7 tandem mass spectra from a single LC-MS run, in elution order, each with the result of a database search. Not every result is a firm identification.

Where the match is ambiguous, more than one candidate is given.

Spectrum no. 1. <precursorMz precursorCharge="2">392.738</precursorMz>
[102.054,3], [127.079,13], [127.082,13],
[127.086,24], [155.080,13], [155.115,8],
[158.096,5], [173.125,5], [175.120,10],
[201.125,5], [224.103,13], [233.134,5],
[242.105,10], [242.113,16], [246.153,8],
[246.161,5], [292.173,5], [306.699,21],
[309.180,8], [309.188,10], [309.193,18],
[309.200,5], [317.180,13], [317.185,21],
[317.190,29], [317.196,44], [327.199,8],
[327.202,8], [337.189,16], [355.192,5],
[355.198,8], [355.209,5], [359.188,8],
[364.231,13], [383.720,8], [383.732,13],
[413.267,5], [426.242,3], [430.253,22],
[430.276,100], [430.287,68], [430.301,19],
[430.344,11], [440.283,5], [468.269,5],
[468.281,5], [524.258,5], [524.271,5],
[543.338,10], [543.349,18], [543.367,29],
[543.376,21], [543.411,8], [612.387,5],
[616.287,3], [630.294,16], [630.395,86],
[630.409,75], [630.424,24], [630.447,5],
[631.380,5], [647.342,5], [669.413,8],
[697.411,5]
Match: GPSIIAAR
ID confidence: near certain, 99%
Peak assignments:
[102.054,3] <unassigned>, [127.079,13] <unassigned>, [127.082,13] <unassigned>,
[127.086,24] <a2>, [155.080,13] <b2>, [155.115,8] <unassigned>,
[158.096,5] <unassigned>, [173.125,5] <unassigned>, [175.120,10] <y1>,
[201.125,5] <internal-SI>, [224.103,13] <b3-H2O>, [233.134,5] <unassigned>,
[242.105,10] <unassigned>, [242.113,16] <b3>, [246.153,8] <y2>,
[246.161,5] <unassigned>, [292.173,5] <unassigned>, [306.699,21] <y6-H2O²⁺>,
[309.180,8] <unassigned>, [309.188,10] <unassigned>, [309.193,18] <unassigned>,
[309.200,5] <unassigned>, [317.180,13] <unassigned>, [317.185,21] <unassigned>,
[317.190,29] <unassigned>, [317.196,44] <y3>, [327.199,8] <unassigned>,
[327.202,8] <a4>, [337.189,16] <b4-H2O>, [355.192,5] <unassigned>,
[355.198,8] <b4>, [355.209,5] <unassigned>, [359.188,8] <unassigned>,
[364.231,13] <y7²⁺>, [383.720,8] <unassigned>, [383.732,13] <p-H2O²⁺>,
[413.267,5] <unassigned>, [426.242,3] <unassigned>, [430.253,22] <unassigned>,
[430.276,100] <y4>, [430.287,68] <unassigned>, [430.301,19] <unassigned>,
[430.344,11] <unassigned>, [440.283,5] <a5>, [468.269,5] <unassigned>,
[468.281,5] <b5>, [524.258,5] <unassigned>, [524.271,5] <unassigned>,
[543.338,10] <unassigned>, [543.349,18] <unassigned>, [543.367,29] <y5>,
[543.376,21] <unassigned>, [543.411,8] <unassigned>, [612.387,5] <y6-H2O>,
[616.287,3] <unassigned>, [630.294,16] <unassigned>, [630.395,86] <y6>,
[630.409,75] <unassigned>, [630.424,24] <unassigned>, [630.447,5] <unassigned>,
[631.380,5] <unassigned>, [647.342,5] <unassigned>, [669.413,8] <unassigned>,
[697.411,5] <unassigned>

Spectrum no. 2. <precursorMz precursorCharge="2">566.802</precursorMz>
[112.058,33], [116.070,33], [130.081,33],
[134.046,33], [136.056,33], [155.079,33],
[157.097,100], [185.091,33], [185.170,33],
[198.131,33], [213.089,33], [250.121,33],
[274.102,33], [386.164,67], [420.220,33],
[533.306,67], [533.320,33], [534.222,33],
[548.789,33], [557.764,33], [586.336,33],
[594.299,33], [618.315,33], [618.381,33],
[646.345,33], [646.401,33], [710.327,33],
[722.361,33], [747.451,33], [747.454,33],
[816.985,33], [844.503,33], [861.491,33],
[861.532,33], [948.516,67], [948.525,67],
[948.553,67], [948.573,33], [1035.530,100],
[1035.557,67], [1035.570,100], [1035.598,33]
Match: PSSNTLLSASR
ID confidence: near certain, 99%
Peak assignments:
[112.058,33] <unassigned>, [116.070,33] <unassigned>, [130.081,33] <unassigned>,
[134.046,33] <unassigned>, [136.056,33] <unassigned>, [155.079,33] <unassigned>,
[157.097,100] <a2>, [185.091,33] <b2>, [185.170,33] <unassigned>,
[198.131,33] <unassigned>, [213.089,33] <unassigned>, [250.121,33] <unassigned>,
[274.102,33] <unassigned>, [386.164,67] <b4>, [420.220,33] <y4>,
[533.306,67] <y5>, [533.320,33] <unassigned>, [534.222,33] <unassigned>,
[548.789,33] <unassigned>, [557.764,33] <unassigned>, [586.336,33] <unassigned>,
[594.299,33] <unassigned>, [618.315,33] <unassigned>, [618.381,33] <unassigned>,
[646.345,33] <unassigned>, [646.401,33] <y6>, [710.327,33] <unassigned>,
[722.361,33] <unassigned>, [747.451,33] <y7>, [747.454,33] <unassigned>,
[816.985,33] <unassigned>, [844.503,33] <unassigned>, [861.491,33] <y8>,
[861.532,33] <unassigned>, [948.516,67] <y9>, [948.525,67] <unassigned>,
[948.553,67] <unassigned>, [948.573,33] <unassigned>, [1035.530,100] <y10>,
[1035.557,67] <unassigned>, [1035.570,100] <unassigned>, [1035.598,33] <unassigned>

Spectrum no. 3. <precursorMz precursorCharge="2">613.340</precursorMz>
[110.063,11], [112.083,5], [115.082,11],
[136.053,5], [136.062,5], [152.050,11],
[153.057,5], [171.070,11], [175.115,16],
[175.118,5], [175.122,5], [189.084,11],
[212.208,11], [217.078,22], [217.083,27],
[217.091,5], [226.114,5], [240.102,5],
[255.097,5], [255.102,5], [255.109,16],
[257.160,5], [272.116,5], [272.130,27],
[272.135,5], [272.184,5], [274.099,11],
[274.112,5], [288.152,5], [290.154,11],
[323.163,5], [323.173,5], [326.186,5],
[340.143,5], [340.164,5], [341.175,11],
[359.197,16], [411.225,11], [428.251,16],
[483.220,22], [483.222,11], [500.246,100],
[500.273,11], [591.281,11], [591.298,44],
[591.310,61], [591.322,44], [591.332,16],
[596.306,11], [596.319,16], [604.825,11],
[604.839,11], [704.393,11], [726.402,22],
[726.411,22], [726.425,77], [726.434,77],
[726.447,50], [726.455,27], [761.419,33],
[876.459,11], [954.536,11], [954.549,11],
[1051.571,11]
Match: RDLDLPQNVR
ID confidence: long shot, 35%
Peak assignments:
[110.063,11] <unassigned>, [112.083,5] <unassigned>, [115.082,11] <unassigned>,
[136.053,5] <unassigned>, [136.062,5] <unassigned>, [152.050,11] <unassigned>,
[153.057,5] <unassigned>, [171.070,11] <unassigned>, [175.115,16] <unassigned>,
[175.118,5] <y1>, [175.122,5] <unassigned>, [189.084,11] <unassigned>,
[212.208,11] <unassigned>, [217.078,22] <unassigned>, [217.083,27] <unassigned>,
[217.091,5] <unassigned>, [226.114,5] <unassigned>, [240.102,5] <unassigned>,
[255.097,5] <unassigned>, [255.102,5] <unassigned>, [255.109,16] <b2-NH3>,
[257.160,5] <y2-NH3>, [272.116,5] <unassigned>, [272.130,27] <unassigned>,
[272.135,5] <b2>, [272.184,5] <unassigned>, [274.099,11] <unassigned>,
[274.112,5] <unassigned>, [288.152,5] <unassigned>, [290.154,11] <unassigned>,
[323.163,5] <unassigned>, [323.173,5] <unassigned>, [326.186,5] <unassigned>,
[340.143,5] <unassigned>, [340.164,5] <internal-PQN>, [341.175,11] <unassigned>,
[359.197,16] <unassigned>, [411.225,11] <unassigned>, [428.251,16] <unassigned>,
[483.220,22] <b4-NH3>, [483.222,11] <unassigned>, [500.246,100] <b4>,
[500.273,11] <unassigned>, [591.281,11] <unassigned>, [591.298,44] <unassigned>,
[591.310,61] <unassigned>, [591.322,44] <unassigned>, [591.332,16] <unassigned>,
[596.306,11] <b5-NH3>, [596.319,16] <y5-NH3>, [604.825,11] <p-NH3²⁺>,
[604.839,11] <unassigned>, [704.393,11] <unassigned>, [726.402,22] <unassigned>,
[726.411,22] <unassigned>, [726.425,77] <y6>, [726.434,77] <unassigned>,
[726.447,50] <unassigned>, [726.455,27] <unassigned>, [761.419,33] <unassigned>,
[876.459,11] <unassigned>, [954.536,11] <y8>, [954.549,11] <unassigned>,
[1051.571,11] <unassigned>

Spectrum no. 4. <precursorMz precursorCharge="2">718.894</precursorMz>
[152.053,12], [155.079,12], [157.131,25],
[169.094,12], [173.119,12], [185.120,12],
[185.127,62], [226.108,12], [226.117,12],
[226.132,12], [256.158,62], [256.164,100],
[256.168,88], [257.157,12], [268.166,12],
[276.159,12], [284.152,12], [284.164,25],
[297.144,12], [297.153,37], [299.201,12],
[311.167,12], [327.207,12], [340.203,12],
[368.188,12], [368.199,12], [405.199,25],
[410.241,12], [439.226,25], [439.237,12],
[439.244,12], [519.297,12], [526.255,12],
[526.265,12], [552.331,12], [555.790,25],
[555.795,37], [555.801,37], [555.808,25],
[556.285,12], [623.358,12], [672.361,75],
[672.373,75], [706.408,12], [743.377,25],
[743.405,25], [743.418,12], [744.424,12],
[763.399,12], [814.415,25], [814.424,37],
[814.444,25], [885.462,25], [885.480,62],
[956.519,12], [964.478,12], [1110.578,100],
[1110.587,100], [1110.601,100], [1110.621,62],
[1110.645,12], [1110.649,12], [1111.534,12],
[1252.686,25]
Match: AIAAPGAAAAPAVEEK
ID confidence: near certain, 99%
Peak assignments:
[152.053,12] <unassigned>, [155.079,12] <unassigned>, [157.131,25] <a2>,
[169.094,12] <unassigned>, [173.119,12] <unassigned>, [185.120,12] <unassigned>,
[185.127,62] <b2>, [226.108,12] <unassigned>, [226.117,12] <unassigned>,
[226.132,12] <unassigned>, [256.158,62] <unassigned>, [256.164,100] <b3>,
[256.168,88] <internal-IAA>, [257.157,12] <unassigned>, [268.166,12] <internal-PAV>,
[276.159,12] <y2>, [284.152,12] <unassigned>, [284.164,25] <unassigned>,
[297.144,12] <unassigned>, [297.153,37] <unassigned>, [299.201,12] <unassigned>,
[311.167,12] <unassigned>, [327.207,12] <b4>, [340.203,12] <unassigned>,
[368.188,12] <unassigned>, [368.199,12] <unassigned>, [405.199,25] <y3>,
[410.241,12] <unassigned>, [439.226,25] <unassigned>, [439.237,12] <unassigned>,
[439.244,12] <unassigned>, [519.297,12] <unassigned>, [526.255,12] <internal-PAVEE>,
[526.265,12] <unassigned>, [552.331,12] <unassigned>, [555.790,25] <unassigned>,
[555.795,37] <y12²⁺>, [555.801,37] <unassigned>, [555.808,25] <unassigned>,
[556.285,12] <unassigned>, [623.358,12] <b8>, [672.361,75] <y6>,
[672.373,75] <unassigned>, [706.408,12] <unassigned>, [743.377,25] <unassigned>,
[743.405,25] <y7>, [743.418,12] <unassigned>, [744.424,12] <unassigned>,
[763.399,12] <unassigned>, [814.415,25] <unassigned>, [814.424,37] <y8>,
[814.444,25] <unassigned>, [885.462,25] <y9>, [885.480,62] <unassigned>,
[956.519,12] <y10>, [964.478,12] <unassigned>, [1110.578,100] <y12>,
[1110.587,100] <unassigned>, [1110.601,100] <unassigned>, [1110.621,62] <unassigned>,
[1110.645,12] <unassigned>, [1110.649,12] <unassigned>, [1111.534,12] <unassigned>,
[1252.686,25] <unassigned>

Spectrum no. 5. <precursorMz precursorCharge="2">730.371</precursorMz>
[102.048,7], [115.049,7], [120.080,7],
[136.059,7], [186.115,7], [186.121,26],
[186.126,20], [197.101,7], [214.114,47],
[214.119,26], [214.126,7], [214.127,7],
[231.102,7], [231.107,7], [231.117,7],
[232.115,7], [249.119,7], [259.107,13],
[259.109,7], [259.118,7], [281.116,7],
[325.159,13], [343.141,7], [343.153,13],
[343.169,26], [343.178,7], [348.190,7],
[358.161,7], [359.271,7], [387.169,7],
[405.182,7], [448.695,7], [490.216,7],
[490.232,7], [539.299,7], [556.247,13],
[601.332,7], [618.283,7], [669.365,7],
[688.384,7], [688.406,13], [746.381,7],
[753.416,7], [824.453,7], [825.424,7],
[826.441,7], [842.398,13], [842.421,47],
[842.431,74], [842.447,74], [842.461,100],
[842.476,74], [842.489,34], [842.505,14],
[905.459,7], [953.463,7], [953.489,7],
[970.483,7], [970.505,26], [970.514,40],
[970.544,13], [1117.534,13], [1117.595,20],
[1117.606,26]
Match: NVEFQPGSGGQLAR
ID confidence: likely, 80%
Peak assignments:
[102.048,7] <unassigned>, [115.049,7] <unassigned>, [120.080,7] <Imm-F>,
[136.059,7] <unassigned>, [186.115,7] <unassigned>, [186.121,26] <unassigned>,
[186.126,20] <a2>, [197.101,7] <unassigned>, [214.114,47] <unassigned>,
[214.119,26] <b2>, [214.126,7] <unassigned>, [214.127,7] <unassigned>,
[231.102,7] <unassigned>, [231.107,7] <unassigned>, [231.117,7] <unassigned>,
[232.115,7] <unassigned>, [249.119,7] <unassigned>, [259.107,13] <unassigned>,
[259.109,7] <unassigned>, [259.118,7] <unassigned>, [281.116,7] <unassigned>,
[325.159,13] <unassigned>, [343.141,7] <unassigned>, [343.153,13] <unassigned>,
[343.169,26] <unassigned>, [343.178,7] <unassigned>, [348.190,7] <unassigned>,
[358.161,7] <unassigned>, [359.271,7] <unassigned>, [387.169,7] <unassigned>,
[405.182,7] <unassigned>, [448.695,7] <unassigned>, [490.216,7] <unassigned>,
[490.232,7] <b4>, [539.299,7] <unassigned>, [556.247,13] <unassigned>,
[601.332,7] <y6>, [618.283,7] <b5>, [669.365,7] <unassigned>,
[688.384,7] <y7>, [688.406,13] <unassigned>, [746.381,7] <unassigned>,
[753.416,7] <unassigned>, [824.453,7] <y9-H2O>, [825.424,7] <y9-NH3>,
[826.441,7] <unassigned>, [842.398,13] <unassigned>, [842.421,47] <unassigned>,
[842.431,74] <unassigned>, [842.447,74] <y9>, [842.461,100] <unassigned>,
[842.476,74] <unassigned>, [842.489,34] <unassigned>, [842.505,14] <unassigned>,
[905.459,7] <unassigned>, [953.463,7] <unassigned>, [953.489,7] <y10-NH3>,
[970.483,7] <unassigned>, [970.505,26] <y10>, [970.514,40] <unassigned>,
[970.544,13] <unassigned>, [1117.534,13] <unassigned>, [1117.595,20] <y11>,
[1117.606,26] <unassigned>

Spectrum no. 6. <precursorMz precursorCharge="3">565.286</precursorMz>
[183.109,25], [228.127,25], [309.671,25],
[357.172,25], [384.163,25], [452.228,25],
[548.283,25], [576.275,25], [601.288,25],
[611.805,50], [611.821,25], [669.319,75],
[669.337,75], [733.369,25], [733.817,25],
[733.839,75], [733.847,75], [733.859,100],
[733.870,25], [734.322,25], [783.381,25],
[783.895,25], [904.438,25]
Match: GAVEDAFVATDRETGR
ID confidence: very likely, 90%
Peak assignments:
[183.109,25] <unassigned>, [228.127,25] <unassigned>, [309.671,25] <y5²⁺>,
[357.172,25] <b4>, [384.163,25] <unassigned>, [452.228,25] <unassigned>,
[548.283,25] <unassigned>, [576.275,25] <unassigned>, [601.288,25] <unassigned>,
[611.805,50] <y11²⁺>, [611.821,25] <unassigned>, [669.319,75] <y12²⁺>,
[669.337,75] <unassigned>, [733.369,25] <y6>, [733.817,25] <unassigned>,
[733.839,75] <unassigned>, [733.847,75] <y13²⁺>, [733.859,100] <unassigned>,
[733.870,25] <unassigned>, [734.322,25] <unassigned>, [783.381,25] <y14²⁺>,
[783.895,25] <unassigned>, [904.438,25] <unassigned>

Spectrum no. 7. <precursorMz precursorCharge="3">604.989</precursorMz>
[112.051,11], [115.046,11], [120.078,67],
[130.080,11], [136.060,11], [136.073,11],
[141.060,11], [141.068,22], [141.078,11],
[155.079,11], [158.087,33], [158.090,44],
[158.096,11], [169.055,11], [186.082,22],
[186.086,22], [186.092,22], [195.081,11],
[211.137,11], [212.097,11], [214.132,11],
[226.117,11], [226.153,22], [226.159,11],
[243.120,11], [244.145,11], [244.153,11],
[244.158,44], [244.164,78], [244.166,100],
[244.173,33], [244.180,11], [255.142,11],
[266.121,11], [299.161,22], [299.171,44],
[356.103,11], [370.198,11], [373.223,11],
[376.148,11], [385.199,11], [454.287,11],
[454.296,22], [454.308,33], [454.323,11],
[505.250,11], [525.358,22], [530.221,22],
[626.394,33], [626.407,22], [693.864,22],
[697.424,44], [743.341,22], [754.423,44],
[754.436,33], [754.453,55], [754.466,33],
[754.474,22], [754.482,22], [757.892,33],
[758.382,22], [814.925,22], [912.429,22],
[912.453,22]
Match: NALAGHFNSFGATAPIPK
ID confidence: near certain, 99%
Peak assignments:
[112.051,11] <unassigned>, [115.046,11] <unassigned>, [120.078,67] <Imm-F>,
[130.080,11] <unassigned>, [136.060,11] <unassigned>, [136.073,11] <unassigned>,
[141.060,11] <unassigned>, [141.068,22] <unassigned>, [141.078,11] <unassigned>,
[155.079,11] <unassigned>, [158.087,33] <unassigned>, [158.090,44] <a2>,
[158.096,11] <unassigned>, [169.055,11] <unassigned>, [186.082,22] <unassigned>,
[186.086,22] <b2>, [186.092,22] <unassigned>, [195.081,11] <unassigned>,
[211.137,11] <unassigned>, [212.097,11] <unassigned>, [214.132,11] <unassigned>,
[226.117,11] <unassigned>, [226.153,22] <y2-H2O>, [226.159,11] <unassigned>,
[243.120,11] <unassigned>, [244.145,11] <unassigned>, [244.153,11] <unassigned>,
[244.158,44] <unassigned>, [244.164,78] <unassigned>, [244.166,100] <y2>,
[244.173,33] <unassigned>, [244.180,11] <unassigned>, [255.142,11] <unassigned>,
[266.121,11] <unassigned>, [299.161,22] <unassigned>, [299.171,44] <b3>,
[356.103,11] <unassigned>, [370.198,11] <unassigned>, [373.223,11] <unassigned>,
[376.148,11] <unassigned>, [385.199,11] <unassigned>, [454.287,11] <unassigned>,
[454.296,22] <unassigned>, [454.308,33] <y4>, [454.323,11] <unassigned>,
[505.250,11] <unassigned>, [525.358,22] <unassigned>, [530.221,22] <unassigned>,
[626.394,33] <y6>, [626.407,22] <unassigned>, [693.864,22] <y13²⁺>,
[697.424,44] <y7>, [743.341,22] <unassigned>, [754.423,44] <unassigned>,
[754.436,33] <unassigned>, [754.453,55] <y8>, [754.466,33] <unassigned>,
[754.474,22] <unassigned>, [754.482,22] <unassigned>, [757.892,33] <y15²⁺>,
[758.382,22] <unassigned>, [814.925,22] <unassigned>, [912.429,22] <b9>,
[912.453,22] <unassigned>

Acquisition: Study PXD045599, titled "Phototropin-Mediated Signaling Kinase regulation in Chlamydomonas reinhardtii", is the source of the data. The sample was taken from Chlamydomonas reinhardtii. Cleaved with trypsin. MS instrument: TripleTOF 5600.